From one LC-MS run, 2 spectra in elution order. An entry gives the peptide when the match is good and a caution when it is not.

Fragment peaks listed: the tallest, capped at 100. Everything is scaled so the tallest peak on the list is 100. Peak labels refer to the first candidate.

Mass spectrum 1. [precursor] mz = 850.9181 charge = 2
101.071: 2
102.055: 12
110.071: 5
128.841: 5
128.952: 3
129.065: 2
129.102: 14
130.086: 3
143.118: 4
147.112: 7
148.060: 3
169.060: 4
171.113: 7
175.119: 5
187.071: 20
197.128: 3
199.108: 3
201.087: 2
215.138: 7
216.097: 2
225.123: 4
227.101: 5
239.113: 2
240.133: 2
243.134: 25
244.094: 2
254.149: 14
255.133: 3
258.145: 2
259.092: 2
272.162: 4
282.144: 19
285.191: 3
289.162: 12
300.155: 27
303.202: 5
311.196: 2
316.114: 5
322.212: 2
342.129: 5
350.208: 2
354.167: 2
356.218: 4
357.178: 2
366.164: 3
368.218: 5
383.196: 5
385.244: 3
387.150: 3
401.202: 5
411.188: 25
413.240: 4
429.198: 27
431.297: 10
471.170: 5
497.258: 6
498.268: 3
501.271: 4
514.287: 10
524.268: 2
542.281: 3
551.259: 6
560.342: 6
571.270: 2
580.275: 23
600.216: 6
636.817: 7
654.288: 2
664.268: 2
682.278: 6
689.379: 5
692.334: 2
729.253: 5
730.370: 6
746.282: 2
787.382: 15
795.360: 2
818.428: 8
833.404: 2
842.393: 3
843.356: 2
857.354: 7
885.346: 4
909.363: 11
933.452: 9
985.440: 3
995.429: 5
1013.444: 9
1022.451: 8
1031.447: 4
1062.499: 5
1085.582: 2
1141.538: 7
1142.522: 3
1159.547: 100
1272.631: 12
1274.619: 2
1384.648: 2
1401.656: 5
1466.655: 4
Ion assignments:
- y1 +K, 147.112
- y2 +K[+27.9949], 303.202
- y3 +K, 431.297
- y4 +E, 560.342
- y5 +E, 689.379
- y6 +E, 818.428
- y7 +D, 933.452
- y8 +E, 1062.499
- y9 +P, 1159.547
- y9 2+, 580.275
- y10 +L, 1272.631
- y10 2+, 636.817
- b2 +EG, 187.071
- b3 +L, 300.155
- b4 +E, 429.198
- b5 +L, 542.281
- y1-H2O, 129.102
- y1-NH3, 130.086
- y2-H2O, 285.191
- y9-H2O, 1141.538
- y9-NH3, 1142.522
- y9-H2O 2+, 571.270
- y11-NH3, 1384.648
- y11-H2O 2+, 692.334
- b2-H2O, 169.060
- b3-H2O, 282.144
- b4-H2O, 411.188
- b5-H2O, 524.268
- a1, 102.055
- a3, 272.162
- a4, 401.202
- a5, 514.287
- precursor-NH3 2+, 842.393
- int(GL-CO), 143.118
- int(GL), 171.113
- int(PE-CO), 199.108
- int(LE-CO), 215.138
- int(LE-H2O), 225.123
- int(PE), 227.101
- int(EK-H2O), 240.133
- int(LE), 243.134
- int(EK), 258.145
- int(EE), 259.092
- int(PED), 342.129
- int(LEL), 356.218
- int(GLEL), 413.240
- int(PEDE), 471.170
- int(PEDEE), 600.216
- int(PEDEEE), 729.253
Suggested sequence: EGLELPEDEEEKK[+27.9949]K
Est. probability: 90%
Other contenders: none found
Formula: C72H117N17O30
Intensity explained: 69%
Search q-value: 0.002

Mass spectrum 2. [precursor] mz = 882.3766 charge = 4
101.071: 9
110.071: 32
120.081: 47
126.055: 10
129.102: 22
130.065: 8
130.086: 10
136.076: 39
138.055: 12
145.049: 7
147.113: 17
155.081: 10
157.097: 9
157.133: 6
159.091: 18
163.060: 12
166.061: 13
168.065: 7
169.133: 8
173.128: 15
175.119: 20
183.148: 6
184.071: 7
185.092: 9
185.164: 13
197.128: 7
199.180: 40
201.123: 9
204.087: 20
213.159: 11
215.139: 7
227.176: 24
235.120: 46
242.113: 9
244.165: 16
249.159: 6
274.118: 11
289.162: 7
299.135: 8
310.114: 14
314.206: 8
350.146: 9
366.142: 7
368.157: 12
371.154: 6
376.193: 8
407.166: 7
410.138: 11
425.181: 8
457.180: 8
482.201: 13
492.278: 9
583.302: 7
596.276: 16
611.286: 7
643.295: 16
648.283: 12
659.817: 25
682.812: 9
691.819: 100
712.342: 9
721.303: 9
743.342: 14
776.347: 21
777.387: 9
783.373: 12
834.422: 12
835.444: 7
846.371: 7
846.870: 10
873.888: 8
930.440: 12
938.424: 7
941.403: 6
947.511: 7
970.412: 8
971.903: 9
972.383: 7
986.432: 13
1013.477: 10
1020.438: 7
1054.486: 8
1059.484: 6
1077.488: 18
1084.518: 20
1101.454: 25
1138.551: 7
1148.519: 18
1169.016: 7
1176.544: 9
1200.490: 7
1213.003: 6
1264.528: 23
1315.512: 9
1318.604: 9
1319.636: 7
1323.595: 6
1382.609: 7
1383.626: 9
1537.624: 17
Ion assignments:
- y1 +R, 175.119
- y3 +GG, 289.162
- y5 +FF, 583.302
- y6 +E, 712.342
- y7 +A, 783.373
- y8 +F, 930.440
- y9 +M[+15.9949], 1077.488
- y10 +A, 1148.519
- y11 2+ +H, 643.295
- y12 +P, 1382.609
- y12 2+, 691.819
- y15 2+ +HGD, 846.371
- y17 2+ +TF, 970.412
- y20 2+ +FSY, 1169.016
- b4, 299.135
- y9-CH4SO, 1013.477
- y9-H2O, 1059.484
- y10-CH4SO, 1084.518
- y12-CH4SO 2+, 659.817
- y12-H2O 2+, 682.812
- y14-NH3, 1537.624
- b3-H2O, 184.071
- b5-H2O, 368.157
- b6-H2O, 425.181
- b7-H2O, 482.201
- int(SGP), 242.113
- int(HGD), 310.114
- int(DPH), 350.146
- int(HGDP), 407.166
- int(FHGD), 457.180
- immonium H, 110.071
- immonium F, 120.081
- immonium Y, 136.076
- y15 2+ isotope, 846.870
Suggested sequence: GSGPSGGSGGGAN[+0.9840]GTSFSYTFHGDPHAM[+15.9949]FAEFFGGR selected as M+1
Est. probability: 80%
Other contenders: GSGPSGGSGGGANGTSFSYTFHGDPHAM[+15.9949]FAEFFGGR selected as M+2 (5%)

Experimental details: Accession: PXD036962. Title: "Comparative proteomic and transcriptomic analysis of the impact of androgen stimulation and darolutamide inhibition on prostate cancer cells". The biological source of the sample is Homo sapiens. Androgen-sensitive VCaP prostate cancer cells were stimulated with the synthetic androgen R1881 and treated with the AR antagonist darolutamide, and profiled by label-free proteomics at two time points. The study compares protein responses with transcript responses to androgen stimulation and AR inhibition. Conditions of this sample: strain: VCaP; material: prostate cancer cell line. Digestion was done with trypsin. The fragmentation method was HCD, and the measurements were made on Q Exactive Plus.